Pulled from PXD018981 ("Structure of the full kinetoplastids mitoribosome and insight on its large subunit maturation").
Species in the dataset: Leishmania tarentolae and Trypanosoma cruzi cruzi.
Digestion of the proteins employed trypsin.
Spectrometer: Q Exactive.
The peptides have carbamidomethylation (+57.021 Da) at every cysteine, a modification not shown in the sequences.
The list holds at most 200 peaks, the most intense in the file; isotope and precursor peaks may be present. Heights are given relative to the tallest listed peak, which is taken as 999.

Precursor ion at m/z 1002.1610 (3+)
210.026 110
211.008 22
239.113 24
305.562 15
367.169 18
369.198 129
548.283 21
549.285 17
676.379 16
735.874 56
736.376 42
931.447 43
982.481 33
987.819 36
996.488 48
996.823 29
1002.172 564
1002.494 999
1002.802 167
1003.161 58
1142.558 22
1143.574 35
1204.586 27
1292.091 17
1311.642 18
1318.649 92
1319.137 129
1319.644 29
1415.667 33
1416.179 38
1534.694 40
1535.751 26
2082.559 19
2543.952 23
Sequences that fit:
1. THQPTRPLPDFEDVFERNVEIDGHR 0.90
Formula: C131H198N40O42; Bond coverage: 9 of 24; Neutral mass: 3003.461 Da; Residues the ladder does not order: T1-H2, P4-R6, P7-D10, F11-D13, V14-E16, R17-E20, I21-D22, G23-H24
Matched peaks:
369.198 y(3)
1318.649 b(22) 2+
735.874 y(12) 2+
996.488 precursor-NH3 3+
931.447 y(15) 2+
736.376 y(12) 2+ iso1
1534.694 b(13)
1416.179 b(24) 2+ iso1
1143.574 b(10)
1415.667 b(24) 2+
996.823 precursor-NH3 3+ iso1
1204.586 b(20) 2+
239.113 b(2)
1142.558 y(19) 2+
548.283 y(9) 2+
367.169 b(3)